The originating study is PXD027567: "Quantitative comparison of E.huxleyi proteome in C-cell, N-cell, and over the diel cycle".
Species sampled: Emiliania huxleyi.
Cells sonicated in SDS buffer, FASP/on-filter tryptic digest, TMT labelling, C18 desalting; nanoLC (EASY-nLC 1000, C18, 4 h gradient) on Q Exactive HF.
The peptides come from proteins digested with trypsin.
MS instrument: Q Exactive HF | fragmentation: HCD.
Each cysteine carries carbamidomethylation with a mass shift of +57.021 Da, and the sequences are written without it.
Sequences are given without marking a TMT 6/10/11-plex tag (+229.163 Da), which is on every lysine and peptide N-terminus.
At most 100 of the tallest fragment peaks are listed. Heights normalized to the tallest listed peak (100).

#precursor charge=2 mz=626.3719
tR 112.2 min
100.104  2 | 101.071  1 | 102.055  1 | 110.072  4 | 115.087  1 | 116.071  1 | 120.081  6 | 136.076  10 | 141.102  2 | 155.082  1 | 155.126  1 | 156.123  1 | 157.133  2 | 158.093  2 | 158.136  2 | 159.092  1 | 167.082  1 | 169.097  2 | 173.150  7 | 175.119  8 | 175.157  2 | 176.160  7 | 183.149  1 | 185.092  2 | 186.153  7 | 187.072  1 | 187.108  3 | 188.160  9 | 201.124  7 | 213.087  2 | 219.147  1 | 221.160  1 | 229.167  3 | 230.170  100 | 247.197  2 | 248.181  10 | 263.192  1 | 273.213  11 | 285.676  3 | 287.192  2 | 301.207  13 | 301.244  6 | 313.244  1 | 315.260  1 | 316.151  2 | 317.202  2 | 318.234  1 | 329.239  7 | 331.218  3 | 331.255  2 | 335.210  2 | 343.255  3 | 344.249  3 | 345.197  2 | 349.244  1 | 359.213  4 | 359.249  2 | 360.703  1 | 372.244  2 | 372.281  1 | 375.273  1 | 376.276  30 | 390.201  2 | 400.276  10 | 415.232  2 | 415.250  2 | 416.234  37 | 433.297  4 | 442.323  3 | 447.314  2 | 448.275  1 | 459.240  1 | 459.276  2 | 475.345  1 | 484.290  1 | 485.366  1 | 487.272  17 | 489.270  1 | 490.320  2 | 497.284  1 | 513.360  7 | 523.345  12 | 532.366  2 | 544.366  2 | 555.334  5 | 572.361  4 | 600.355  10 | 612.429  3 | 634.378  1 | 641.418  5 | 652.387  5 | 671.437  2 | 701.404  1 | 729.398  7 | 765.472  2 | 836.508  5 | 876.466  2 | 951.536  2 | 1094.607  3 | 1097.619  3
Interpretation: ADAIEFK (almost certain, 99%)
Error: +1.3 ppm | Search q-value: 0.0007 | Measured neutral mass: 1250.729 Da
Annotation:
102.055,E immonium
120.081,F immonium
230.170,cleaved tag
273.213,a1
301.207,b1
359.249,y1-NH3
376.276,y1
390.201,int(IEF)
416.234,b2
459.276,a3
487.272,b3
523.345,y2
572.361,a4
600.355,b4
634.378,y3-H2O
652.387,y3
701.404,a5
729.398,b5
765.472,y4
836.508,y5
876.466,b6
951.536,y6